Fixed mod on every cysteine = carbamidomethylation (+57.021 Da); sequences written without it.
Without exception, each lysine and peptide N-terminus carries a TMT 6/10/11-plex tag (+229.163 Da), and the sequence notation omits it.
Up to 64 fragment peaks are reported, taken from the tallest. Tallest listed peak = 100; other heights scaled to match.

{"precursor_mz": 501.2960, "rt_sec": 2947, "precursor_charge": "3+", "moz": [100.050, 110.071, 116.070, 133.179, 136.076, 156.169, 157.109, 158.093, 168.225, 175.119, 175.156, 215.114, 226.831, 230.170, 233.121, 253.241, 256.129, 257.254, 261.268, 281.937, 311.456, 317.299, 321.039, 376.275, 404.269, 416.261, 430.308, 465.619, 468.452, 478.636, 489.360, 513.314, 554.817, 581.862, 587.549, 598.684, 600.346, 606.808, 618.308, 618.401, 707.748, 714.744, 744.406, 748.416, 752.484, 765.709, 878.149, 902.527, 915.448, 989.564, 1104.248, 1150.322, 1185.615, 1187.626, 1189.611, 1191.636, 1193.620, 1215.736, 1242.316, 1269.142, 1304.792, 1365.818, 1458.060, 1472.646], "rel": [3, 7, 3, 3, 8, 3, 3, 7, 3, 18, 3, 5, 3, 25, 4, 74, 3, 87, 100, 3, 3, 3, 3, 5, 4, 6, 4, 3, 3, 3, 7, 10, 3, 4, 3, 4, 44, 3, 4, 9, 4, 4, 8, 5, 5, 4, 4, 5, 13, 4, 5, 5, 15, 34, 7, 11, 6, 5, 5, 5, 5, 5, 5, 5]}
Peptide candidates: {"KAEDSPAIGR": "99%"}
Cleavages seen: 5 of 9 | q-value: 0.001 | Source protein: UBC core domain-containing protein (MGAL_10B037495, A0A8B6EK71) | Location: 688-697 | Protein's organism: Mytilus galloprovincialis | Order taken from the database: A2-D4, A7-G9
Interpreted peaks: y1-H2O 157.109, y1-NH3 158.093, y1 175.119, y2-NH3 215.114, whole tag 230.170, y4 416.261, y5 513.314, y6 600.346, b4 902.527, y9 915.448, b5 989.564

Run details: The sample is from Mytilus galloprovincialis. Conditions of this sample: run type: fraction series; material: gills; mixed conditions: control, solvent control (acetone) and TDCPP 10 µg/L at 7 and 28 days; extract: high pH reversed-phase peptide fraction; fraction: fraction 4. Digestion protease: trypsin. Instrument: LTQ Orbitrap Elite.